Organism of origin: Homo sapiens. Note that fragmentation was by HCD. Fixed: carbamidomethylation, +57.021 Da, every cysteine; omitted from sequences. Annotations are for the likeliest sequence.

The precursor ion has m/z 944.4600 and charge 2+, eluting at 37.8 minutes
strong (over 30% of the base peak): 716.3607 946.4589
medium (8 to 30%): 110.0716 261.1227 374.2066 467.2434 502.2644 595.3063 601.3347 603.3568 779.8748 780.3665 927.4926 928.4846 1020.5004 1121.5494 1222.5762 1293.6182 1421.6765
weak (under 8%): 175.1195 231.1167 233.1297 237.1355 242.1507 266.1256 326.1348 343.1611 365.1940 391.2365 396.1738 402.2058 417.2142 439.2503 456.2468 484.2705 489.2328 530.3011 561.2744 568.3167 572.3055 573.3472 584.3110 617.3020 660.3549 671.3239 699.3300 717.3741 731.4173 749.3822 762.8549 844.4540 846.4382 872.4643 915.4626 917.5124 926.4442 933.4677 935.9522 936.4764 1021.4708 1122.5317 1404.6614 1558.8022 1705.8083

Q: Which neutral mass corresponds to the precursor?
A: Result 1886.905 Da; calc: (m/z − 1.00728) × 2.

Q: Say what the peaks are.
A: 175.1195 y_1 +R, 561.2744 y_6, 660.3549 y_7 +V, 846.4382 y_8 +W, 933.4677 y_9 +S, 1020.5004 y_10 +S, 1121.5494 y_11 +T, 1222.5762 y_12 +T, 1293.6182 y_13 +A, 1421.6765 y_14 +Q, 779.8748 y_15^2+ +H, 231.1167 b_2 +VM, 467.2434 b_4 +VH, 595.3063 b_5 +Q, 1404.6614 y_14-NH3, 749.3822 b_7-H2O, 762.8549 b_15-H2O^2+, 439.2503 a_4, 935.9522 precursor-NH3^2+, 365.1940 internal VHQ, 110.0716 immonium H

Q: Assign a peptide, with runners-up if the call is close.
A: VMVHQATTSSWVAGSGNR (prob. 99%)